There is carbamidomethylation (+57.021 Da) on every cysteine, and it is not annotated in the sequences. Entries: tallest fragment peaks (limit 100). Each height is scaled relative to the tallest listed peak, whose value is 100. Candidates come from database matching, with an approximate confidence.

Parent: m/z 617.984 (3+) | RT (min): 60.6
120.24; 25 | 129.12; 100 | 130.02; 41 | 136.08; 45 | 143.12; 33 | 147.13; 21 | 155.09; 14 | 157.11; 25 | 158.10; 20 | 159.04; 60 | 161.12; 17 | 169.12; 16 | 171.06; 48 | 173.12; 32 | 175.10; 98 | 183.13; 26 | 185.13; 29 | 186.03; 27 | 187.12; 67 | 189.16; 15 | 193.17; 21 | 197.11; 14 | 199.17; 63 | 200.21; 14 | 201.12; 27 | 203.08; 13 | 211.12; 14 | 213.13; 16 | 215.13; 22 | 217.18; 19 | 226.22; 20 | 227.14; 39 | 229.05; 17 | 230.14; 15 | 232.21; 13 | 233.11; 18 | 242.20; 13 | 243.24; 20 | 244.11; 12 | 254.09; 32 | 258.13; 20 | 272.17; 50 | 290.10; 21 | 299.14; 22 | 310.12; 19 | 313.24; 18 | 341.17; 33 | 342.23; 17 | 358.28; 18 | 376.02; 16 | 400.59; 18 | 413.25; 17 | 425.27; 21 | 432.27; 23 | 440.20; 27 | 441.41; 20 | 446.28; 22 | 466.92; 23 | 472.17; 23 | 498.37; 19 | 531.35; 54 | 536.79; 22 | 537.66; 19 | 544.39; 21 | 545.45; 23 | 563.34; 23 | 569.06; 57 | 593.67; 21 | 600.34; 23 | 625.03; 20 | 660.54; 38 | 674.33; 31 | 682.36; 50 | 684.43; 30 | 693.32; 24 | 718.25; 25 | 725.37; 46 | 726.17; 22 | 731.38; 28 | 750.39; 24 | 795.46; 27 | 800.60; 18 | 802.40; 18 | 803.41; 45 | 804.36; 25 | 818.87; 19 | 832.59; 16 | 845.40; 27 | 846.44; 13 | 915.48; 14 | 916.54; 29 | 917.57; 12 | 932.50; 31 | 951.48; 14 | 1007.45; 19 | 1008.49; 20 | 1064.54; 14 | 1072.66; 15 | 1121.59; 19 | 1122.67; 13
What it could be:
* STTIEALGM(+15.99)HLIEAGHR (prob. 0.99)
PTMs: oxidation on M9; Chemical formula: C78H130N24O26S; Monoisotopic mass: 1850.9309 Da; Intensity explained: 20%; Bonds covered: 8 of 16; Species: Mycolicibacterium smegmatis; Order not fixed by the main ion series: S1-T2, E5-M9, I12-E13, A14-H16
What each peak is: 161.12 a(2); 171.06 b(2)-H2O; 175.10 y(1); 189.16 b(2); 272.17 b(3)-H2O; 290.10 b(3); 440.20 y(4); 466.92 y(8)++; 569.06 y(10)++ or y(5); 682.36 y(6); 725.37 y(13)++; 795.46 y(7); 832.59 y(15)++; 932.50 y(8)

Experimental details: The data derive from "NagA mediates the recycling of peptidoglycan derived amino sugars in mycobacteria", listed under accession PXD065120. The sample was prepared from Mycolicibacterium smegmatis. Whole-cell proteomics of Mycobacterium smegmatis wild type and a nagA deletion mutant grown in 7H9 medium to mid-exponential phase. The study asks how loss of the GlcNAc-6-P deacetylase NagA changes cell wall related protein abundance. Recorded for this sample: material: whole cells; medium: Middlebrook 7H9; time: mid-exponential phase (OD600 0.8); genotype: wild type. For digestion, trypsin was used. Instrument: Orbitrap Fusion. Fragment masses are of low resolution, good to about 0.5 m/z.